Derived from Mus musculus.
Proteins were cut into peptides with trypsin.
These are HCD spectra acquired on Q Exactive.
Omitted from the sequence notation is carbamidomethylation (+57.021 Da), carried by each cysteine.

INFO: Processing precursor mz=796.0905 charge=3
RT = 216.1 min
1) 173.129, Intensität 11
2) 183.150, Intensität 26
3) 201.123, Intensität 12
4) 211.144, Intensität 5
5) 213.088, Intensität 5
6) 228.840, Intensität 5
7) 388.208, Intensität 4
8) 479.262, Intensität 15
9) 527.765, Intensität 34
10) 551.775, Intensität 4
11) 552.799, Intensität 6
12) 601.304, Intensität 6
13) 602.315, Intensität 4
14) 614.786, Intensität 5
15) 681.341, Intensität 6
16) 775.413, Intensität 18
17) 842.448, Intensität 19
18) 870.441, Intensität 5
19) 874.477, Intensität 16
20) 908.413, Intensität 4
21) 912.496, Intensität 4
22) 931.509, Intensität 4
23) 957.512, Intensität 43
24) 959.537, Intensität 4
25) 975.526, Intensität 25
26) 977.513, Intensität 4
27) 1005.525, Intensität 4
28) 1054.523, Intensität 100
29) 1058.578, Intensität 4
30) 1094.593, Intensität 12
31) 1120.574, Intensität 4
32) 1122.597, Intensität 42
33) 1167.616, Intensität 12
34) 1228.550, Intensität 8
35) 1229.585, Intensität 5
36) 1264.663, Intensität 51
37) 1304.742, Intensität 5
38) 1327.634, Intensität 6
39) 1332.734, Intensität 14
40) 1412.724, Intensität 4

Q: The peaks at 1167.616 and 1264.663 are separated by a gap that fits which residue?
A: Taking the difference yields 97.047, in agreement with proline (P), residue mass 97.053.

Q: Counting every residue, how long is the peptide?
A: 19 residues in total.

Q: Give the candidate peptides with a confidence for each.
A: DIRNLYVTFPIPDLQQYYK (confident, 99%)

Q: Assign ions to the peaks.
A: 1054.523 y8, 1264.663 y10, 957.512 b16++, 1122.597 b9, 527.765 y8++, 183.150 int. PI-CO, 975.526 b8, 842.448 y6, 775.413 b6, 874.477 b7, 479.262 b8-H2O++, 1332.734 b11, 201.123 a2, 1167.616 y9, 552.799 b9-H2O++, 601.304 y4, 211.144 int. PI, 1304.742 a11, 213.088 int. PD, 1120.574 b18++, 388.208 b6++

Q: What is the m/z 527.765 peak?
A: m/z 527.765 corresponds to y8++, i.e. the last 8 residues (PDLQQYYK), charge 2+.

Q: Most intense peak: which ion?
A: m/z 1054.523 corresponds to y8, i.e. the last 8 residues (PDLQQYYK), charge 1+.